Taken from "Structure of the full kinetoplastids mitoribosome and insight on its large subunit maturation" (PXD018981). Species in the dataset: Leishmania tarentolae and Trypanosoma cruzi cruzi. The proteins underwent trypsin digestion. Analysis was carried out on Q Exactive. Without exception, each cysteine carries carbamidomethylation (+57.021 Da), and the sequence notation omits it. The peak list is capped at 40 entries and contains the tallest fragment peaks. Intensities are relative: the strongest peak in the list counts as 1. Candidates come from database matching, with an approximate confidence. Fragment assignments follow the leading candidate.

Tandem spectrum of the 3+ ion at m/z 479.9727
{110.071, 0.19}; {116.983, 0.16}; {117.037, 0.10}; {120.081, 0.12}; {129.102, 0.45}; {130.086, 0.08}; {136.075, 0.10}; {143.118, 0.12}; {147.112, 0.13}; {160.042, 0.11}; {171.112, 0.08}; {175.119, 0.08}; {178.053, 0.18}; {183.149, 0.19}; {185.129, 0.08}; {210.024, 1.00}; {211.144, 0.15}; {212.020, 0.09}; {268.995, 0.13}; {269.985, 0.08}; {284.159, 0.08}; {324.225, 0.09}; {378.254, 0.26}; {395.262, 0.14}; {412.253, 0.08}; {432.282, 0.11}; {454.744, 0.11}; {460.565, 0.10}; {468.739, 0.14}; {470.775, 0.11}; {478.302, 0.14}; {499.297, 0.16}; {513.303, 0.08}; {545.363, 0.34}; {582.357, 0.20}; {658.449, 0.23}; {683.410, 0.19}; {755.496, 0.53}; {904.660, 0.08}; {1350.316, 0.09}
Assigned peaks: 147.112: y1, 432.282: y4, 545.363: y5, 658.449: y6, 755.496: y7, 378.254: y7++, 171.112: b2, 582.357: b6, 683.410: b7, 129.102: y1-H2O, 130.086: y1-NH3, 143.118: a2, 284.159: int PSV, 324.225: int PLL, 395.262: int PLLA, 412.253: int VKPS
Rank 1: AVKPSVTPLLATLK 0.50 or AVKPSVTPLLATIK 0.50
These differ only by I and L, which have the same mass.
Measured neutral mass: 1436.896 Da